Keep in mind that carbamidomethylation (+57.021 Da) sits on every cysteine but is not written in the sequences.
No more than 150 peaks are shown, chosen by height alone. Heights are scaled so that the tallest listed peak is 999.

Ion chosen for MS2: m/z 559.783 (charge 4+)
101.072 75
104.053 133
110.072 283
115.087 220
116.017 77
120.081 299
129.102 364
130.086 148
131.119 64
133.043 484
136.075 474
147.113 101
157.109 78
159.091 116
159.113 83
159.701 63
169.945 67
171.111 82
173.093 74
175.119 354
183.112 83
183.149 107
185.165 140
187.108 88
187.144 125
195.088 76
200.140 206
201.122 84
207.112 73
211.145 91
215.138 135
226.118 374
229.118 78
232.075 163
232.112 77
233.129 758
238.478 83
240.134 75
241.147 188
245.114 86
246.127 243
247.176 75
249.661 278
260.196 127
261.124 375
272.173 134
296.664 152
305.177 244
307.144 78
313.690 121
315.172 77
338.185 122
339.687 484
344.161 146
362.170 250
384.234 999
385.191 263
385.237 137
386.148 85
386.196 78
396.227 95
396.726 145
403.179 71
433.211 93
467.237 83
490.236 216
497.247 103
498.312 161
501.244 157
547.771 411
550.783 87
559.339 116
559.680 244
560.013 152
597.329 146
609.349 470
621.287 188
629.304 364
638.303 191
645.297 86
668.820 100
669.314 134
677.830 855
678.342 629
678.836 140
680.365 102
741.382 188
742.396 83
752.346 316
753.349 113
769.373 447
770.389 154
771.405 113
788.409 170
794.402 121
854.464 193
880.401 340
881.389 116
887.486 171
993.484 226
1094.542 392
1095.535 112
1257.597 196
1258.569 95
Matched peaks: 175.119 y1 +R | 338.185 y2 +Y | 501.244 y3 +Y | 638.303 y4 +H | 752.346 y5 +N | 880.401 y6 +Q | 993.484 y7 +L | 497.247 y7(2+) | 1094.542 y8 +T | 547.771 y8(2+) | 1257.597 y9 +Y | 629.304 y9(2+) | 677.830 y10(2+) +P | 384.234 b3 +RLN | 241.147 b4(2+) +P | 609.349 b5 +Q | 305.177 b5(2+) | 769.373 b6 +C | 385.191 b6(2+) | 157.109 y1-18 | 668.820 y10-18(2+) | 669.314 y10-17(2+) | 296.664 b5-17(2+) | 741.382 a6 | 183.149 int(IP-28) | 187.144 int(TL-28) | 211.145 int(IP) | 215.138 int(TL) | 226.118 int(PQ) | 233.129 int(PY-28) | 261.124 int(PY) | 344.161 int(PYT-18) | 362.170 int(PYT) | 386.148 int(PQC) | 101.072 Q immonium | 110.072 H immonium | 133.043 C(cam) immonium | 136.075 Y immonium | 385.237 b3 iso1 | 753.349 y5 iso1
Top hit: RLNPQCIPYTLQNHYYR
P(correct): 99%
Runners-up: -
PTMs: only the fixed ones
Bonds covered: 14 of 16
Protein match: Poly(A)-specific ribonuclease PARN (PARN, O95453)
Position in protein: 538-554
Protein's organism: Homo sapiens
Precursor neutral mass: 2235.103 Da

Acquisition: The sample analysed here came from Homo sapiens. Sample details: strain: HEK293; material: cultured cells; genotype: expressing wild-type SELENON (FLAG-tagged); treatment: sodium selenite; dose: 1 µM; extract: whole-cell lysate, gel-separated. The protease here was trypsin. The peptide ions were fragmented by HCD; the mass spectrometer was Q Exactive.